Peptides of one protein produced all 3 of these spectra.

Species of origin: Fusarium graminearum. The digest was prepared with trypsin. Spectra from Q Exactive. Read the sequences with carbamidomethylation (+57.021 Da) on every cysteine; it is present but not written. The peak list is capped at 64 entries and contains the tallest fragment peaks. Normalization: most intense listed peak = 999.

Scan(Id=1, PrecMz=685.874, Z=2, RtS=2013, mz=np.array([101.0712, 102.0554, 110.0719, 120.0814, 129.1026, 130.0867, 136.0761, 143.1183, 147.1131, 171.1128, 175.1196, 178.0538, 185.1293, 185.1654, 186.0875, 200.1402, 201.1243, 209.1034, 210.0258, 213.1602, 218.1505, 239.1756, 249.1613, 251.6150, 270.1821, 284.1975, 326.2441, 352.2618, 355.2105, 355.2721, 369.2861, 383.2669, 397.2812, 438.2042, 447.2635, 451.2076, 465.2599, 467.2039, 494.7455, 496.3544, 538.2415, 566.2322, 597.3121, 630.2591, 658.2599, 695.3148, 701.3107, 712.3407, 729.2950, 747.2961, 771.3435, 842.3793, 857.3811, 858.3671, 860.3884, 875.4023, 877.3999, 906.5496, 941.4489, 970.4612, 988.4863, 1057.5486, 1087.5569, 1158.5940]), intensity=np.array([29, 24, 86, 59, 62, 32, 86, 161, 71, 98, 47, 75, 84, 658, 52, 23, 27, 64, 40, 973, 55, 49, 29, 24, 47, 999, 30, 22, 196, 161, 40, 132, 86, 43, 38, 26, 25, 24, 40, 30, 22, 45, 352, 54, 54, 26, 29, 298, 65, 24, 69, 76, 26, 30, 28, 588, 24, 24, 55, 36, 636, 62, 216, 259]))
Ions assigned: 147.1131 -> y1; 218.1505 -> y2; 355.2105 -> y3; 597.3121 -> y6; 712.3407 -> y7; 875.4023 -> y8; 438.2042 -> y8 2+; 988.4863 -> y9; 494.7455 -> y9 2+; 1087.5569 -> y10; 1158.5940 -> y11; 213.1602 -> b2; 284.1975 -> b3; 383.2669 -> b4; 496.3544 -> b5; 129.1026 -> y1-H2O; 130.0867 -> y1-NH3; 200.1402 -> y2-H2O; 201.1243 -> y2-NH3; 465.2599 -> y4-H2O; 695.3148 -> y7-NH3; 185.1654 -> a2; 355.2721 -> a4; 143.1183 -> internal AV-CO; 171.1128 -> internal AV; 185.1293 -> internal LA; 186.0875 -> internal GQ; 209.1034 -> internal HA; 397.2812 -> internal LAVL; 447.2635 -> internal AVLY; 101.0712 -> imm(Q); 110.0719 -> imm(H); 136.0761 -> imm(Y)
Potential peptides:
1. VLAVLYDGGQHAK | near certain, 99%

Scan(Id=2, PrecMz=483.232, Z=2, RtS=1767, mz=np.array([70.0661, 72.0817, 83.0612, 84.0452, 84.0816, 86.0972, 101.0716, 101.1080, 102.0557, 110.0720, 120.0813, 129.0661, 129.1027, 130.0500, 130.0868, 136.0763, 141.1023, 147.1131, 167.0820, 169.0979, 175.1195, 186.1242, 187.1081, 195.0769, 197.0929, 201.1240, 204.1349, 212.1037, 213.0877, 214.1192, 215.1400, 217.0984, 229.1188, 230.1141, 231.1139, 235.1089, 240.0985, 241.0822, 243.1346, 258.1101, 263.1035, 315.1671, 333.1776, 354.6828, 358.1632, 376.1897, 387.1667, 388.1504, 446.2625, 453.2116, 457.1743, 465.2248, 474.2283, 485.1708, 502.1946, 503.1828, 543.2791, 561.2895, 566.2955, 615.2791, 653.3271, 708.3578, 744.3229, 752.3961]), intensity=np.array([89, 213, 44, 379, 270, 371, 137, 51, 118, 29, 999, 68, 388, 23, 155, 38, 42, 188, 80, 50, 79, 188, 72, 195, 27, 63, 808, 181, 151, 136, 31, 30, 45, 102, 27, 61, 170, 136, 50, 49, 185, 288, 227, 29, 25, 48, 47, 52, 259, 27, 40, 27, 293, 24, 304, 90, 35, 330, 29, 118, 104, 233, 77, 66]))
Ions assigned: 147.1131 -> y1; 204.1349 -> y2; 333.1776 -> y3; 446.2625 -> y4; 561.2895 -> y5; 708.3578 -> y6; 354.6828 -> y6 2+; 258.1101 -> b2; 129.1027 -> y1-H2O; 130.0868 -> y1-NH3; 186.1242 -> y2-H2O; 187.1081 -> y2-NH3; 315.1671 -> y3-H2O; 543.2791 -> y5-H2O; 240.0985 -> b2-H2O; 241.0822 -> b2-NH3; 387.1667 -> b3-H2O; 388.1504 -> b3-NH3; 502.1946 -> b4-H2O; 503.1828 -> b4-NH3; 615.2791 -> b5-H2O; 744.3229 -> b6-H2O; 101.0716 -> a1; 230.1141 -> a2; 474.2283 -> prec-H2O 2+; 201.1240 -> internal DL-CO; 215.1400 -> internal LE-CO; 229.1188 -> internal DL; 235.1089 -> internal FD-CO; 243.1346 -> internal LE; 263.1035 -> internal FD; 358.1632 -> internal DLE; 376.1897 -> internal FDL; 84.0452 -> imm(E-H2O); 84.0816 -> imm(K-NH3); 86.0972 -> imm(L/I); 101.1080 -> imm(K); 102.0557 -> imm(E); 120.0813 -> imm(F)
Potential peptides:
1. QEFDLEGK | near certain, 99%

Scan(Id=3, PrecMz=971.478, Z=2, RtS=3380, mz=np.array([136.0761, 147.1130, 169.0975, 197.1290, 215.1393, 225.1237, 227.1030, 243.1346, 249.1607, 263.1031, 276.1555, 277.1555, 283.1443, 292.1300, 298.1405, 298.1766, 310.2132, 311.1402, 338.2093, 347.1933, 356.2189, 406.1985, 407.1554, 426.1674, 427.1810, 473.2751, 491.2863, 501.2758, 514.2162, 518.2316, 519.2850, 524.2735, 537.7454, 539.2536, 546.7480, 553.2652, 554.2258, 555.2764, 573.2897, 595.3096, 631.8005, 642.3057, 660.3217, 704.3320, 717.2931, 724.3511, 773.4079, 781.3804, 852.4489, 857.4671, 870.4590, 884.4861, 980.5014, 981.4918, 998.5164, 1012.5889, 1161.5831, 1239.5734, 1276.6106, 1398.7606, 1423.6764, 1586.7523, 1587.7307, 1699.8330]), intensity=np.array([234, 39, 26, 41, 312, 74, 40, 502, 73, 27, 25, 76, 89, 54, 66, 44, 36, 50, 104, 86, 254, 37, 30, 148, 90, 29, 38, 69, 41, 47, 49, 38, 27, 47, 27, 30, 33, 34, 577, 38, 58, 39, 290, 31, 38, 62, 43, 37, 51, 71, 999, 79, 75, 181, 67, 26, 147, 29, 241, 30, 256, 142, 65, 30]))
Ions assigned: 147.1130 -> y1; 276.1555 -> y2; 347.1933 -> y3; 573.2897 -> y5; 660.3217 -> y6; 773.4079 -> y7; 870.4590 -> y8; 998.5164 -> y9; 1161.5831 -> y10; 1276.6106 -> y11; 1423.6764 -> y12; 1586.7523 -> y13; 1699.8330 -> y14; 243.1346 -> b2; 356.2189 -> b3; 519.2850 -> b4; 781.3804 -> b6; 555.2764 -> y5-H2O; 642.3057 -> y6-H2O; 852.4489 -> y8-H2O; 980.5014 -> y9-H2O; 981.4918 -> y9-NH3; 225.1237 -> b2-H2O; 338.2093 -> b3-H2O; 501.2758 -> b4-H2O; 215.1393 -> a2; 491.2863 -> a4; 227.1030 -> internal PE; 249.1607 -> internal LY-CO; 263.1031 -> internal FD; 277.1555 -> internal LY; 283.1443 -> internal YF-CO; 292.1300 -> internal YQ; 298.1405 -> internal PEA; 298.1766 -> internal PLS; 311.1402 -> internal YF; 407.1554 -> internal DYQ; 426.1674 -> internal YFD; 427.1810 -> internal PEAE; 524.2735 -> internal PLSPE; 539.2536 -> internal LYFD; 554.2258 -> internal FDYQ; 595.3096 -> internal PLSPEA; 136.0761 -> imm(Y)
Potential peptides:
1. ELLYFDYQPLSPEAEK | near certain, 99%

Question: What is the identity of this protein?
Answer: Formate dehydrogenase (FUG_LOCUS356091, A0A2H3FX33, Gibberella zeae).

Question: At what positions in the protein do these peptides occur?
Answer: VLAVLYDGGQHAK (4-16), QEFDLEGK (159-166), ELLYFDYQPLSPEAEK (191-206).

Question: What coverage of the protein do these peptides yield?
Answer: Of the 365 residues in the protein, the peptides cover 37, or 10%.